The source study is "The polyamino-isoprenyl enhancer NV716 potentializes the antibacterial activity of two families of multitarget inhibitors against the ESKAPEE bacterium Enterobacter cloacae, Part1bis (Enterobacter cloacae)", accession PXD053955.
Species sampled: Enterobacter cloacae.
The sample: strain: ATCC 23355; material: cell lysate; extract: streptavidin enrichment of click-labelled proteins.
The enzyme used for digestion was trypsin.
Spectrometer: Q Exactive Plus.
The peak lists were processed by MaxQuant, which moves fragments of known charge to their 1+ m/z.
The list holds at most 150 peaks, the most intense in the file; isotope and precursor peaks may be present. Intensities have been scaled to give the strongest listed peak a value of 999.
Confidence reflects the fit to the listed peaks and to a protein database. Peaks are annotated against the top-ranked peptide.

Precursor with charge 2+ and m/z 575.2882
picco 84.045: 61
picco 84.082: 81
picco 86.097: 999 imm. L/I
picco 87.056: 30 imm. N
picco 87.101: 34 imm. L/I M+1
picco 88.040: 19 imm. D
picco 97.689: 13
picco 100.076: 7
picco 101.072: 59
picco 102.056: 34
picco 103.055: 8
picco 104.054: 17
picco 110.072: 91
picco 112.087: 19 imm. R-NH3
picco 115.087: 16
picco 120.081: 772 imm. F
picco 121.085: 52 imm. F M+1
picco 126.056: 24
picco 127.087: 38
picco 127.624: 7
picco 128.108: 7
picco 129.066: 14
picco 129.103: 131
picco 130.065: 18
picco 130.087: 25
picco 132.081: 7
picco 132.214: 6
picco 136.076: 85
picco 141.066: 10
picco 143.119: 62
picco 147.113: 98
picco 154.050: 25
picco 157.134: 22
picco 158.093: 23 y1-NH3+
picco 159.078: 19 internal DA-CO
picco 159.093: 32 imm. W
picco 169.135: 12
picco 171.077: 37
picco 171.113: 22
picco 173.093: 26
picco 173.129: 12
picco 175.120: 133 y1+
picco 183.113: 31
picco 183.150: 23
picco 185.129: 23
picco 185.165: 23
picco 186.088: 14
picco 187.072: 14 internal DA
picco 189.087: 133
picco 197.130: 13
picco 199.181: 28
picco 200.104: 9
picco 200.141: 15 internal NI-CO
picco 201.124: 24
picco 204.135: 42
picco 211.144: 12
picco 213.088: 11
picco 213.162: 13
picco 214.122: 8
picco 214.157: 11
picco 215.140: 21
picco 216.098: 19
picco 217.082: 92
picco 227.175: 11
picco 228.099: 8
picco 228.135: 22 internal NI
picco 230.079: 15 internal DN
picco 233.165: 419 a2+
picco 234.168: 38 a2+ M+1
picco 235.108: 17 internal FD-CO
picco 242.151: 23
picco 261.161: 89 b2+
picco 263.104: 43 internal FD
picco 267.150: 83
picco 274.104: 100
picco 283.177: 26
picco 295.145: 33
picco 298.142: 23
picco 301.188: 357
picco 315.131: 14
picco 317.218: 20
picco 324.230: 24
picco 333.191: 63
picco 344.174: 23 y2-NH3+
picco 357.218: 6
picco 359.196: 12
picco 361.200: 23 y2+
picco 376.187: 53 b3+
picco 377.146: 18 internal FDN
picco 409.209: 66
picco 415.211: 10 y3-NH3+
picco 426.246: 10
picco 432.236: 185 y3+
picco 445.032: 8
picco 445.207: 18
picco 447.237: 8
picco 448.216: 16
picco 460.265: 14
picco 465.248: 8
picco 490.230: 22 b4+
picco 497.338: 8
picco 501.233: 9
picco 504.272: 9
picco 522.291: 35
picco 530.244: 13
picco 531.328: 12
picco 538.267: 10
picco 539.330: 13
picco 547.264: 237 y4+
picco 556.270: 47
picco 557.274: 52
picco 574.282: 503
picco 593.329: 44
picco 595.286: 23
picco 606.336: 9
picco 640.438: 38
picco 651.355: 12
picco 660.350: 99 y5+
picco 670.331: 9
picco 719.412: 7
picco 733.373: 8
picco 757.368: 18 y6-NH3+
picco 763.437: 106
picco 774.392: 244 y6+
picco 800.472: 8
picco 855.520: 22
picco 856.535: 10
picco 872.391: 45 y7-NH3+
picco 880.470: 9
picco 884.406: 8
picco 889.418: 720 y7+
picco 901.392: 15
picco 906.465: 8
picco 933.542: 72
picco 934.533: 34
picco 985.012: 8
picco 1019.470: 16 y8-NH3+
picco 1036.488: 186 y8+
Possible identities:
1) LFDNIDAWR	0.99
Calculated mass: 1148.5615 Da | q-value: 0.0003 | Observed mass: 1148.562 Da